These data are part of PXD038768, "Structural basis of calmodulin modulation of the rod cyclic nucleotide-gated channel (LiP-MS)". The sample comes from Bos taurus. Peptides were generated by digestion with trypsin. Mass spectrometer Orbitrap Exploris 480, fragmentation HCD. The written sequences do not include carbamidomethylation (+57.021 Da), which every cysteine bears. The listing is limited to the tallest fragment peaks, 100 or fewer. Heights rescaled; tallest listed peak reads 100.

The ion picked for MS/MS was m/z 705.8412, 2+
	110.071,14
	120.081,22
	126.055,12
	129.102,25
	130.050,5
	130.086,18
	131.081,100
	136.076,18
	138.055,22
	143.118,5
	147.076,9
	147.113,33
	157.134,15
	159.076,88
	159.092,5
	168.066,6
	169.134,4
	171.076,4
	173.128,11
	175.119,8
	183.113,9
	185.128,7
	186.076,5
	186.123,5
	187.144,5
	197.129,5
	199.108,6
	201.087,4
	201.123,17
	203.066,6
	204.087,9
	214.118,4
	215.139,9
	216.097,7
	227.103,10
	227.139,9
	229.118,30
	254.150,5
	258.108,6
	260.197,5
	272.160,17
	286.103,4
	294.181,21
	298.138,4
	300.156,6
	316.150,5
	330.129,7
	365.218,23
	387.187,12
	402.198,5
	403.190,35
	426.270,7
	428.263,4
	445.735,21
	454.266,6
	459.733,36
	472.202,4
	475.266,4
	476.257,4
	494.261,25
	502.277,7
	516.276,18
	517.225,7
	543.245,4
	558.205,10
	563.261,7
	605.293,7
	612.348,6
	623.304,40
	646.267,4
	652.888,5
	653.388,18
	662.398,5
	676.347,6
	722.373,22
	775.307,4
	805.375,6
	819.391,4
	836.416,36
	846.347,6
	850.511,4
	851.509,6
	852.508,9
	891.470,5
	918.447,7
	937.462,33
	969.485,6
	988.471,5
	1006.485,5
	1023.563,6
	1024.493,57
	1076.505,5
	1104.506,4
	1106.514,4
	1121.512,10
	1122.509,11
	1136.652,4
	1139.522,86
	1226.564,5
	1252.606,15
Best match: SALDSTNVEEAFK
P(correct): 99%
Alternative assignments: none found
Mods: none
Chemical formula: C60H95N15O24
Calculated mass: 1409.6674 Da
Explained intensity: 62%
Bond coverage: 11 of 12
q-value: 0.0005
From protein: Ras-related protein Rab-11B (RAB11B, Q3MHP2)
Measured neutral mass: 1409.668 Da
Cleavage: one end was not made by the enzyme
Residues whose order the peaks leave open: S1-A2
Labelled peaks: 120.081 imm F, 129.102 y1-H2O, 130.086 y1-NH3, 131.081 a2, 147.113 y1, 157.134 internal AL-CO, 159.076 b2, 185.128 internal AL, 186.123 internal NV-CO, 201.087 internal EA, 201.123 internal LD-CO, 203.066 internal DS, 214.118 internal NV, 216.097 internal TN, 229.118 internal LD, 254.150 b3-H2O, 272.160 b3, 294.181 y2, 298.138 internal LDS-H2O, 300.156 internal ALD, 316.150 internal LDS, 330.129 internal EEA, 365.218 y3, 387.187 b4, 402.198 internal STNV, 472.202 internal NVEE, 494.261 y4, 605.293 y5-H2O, 623.304 y5, 722.373 y6, 819.391 y7-NH3, 836.416 y7, 937.462 y8, 1006.485 y9-H2O, 1024.493 y9, 1121.512 y10-H2O, 1122.509 y10-H2O isotope, 1139.522 y10, 1252.606 y11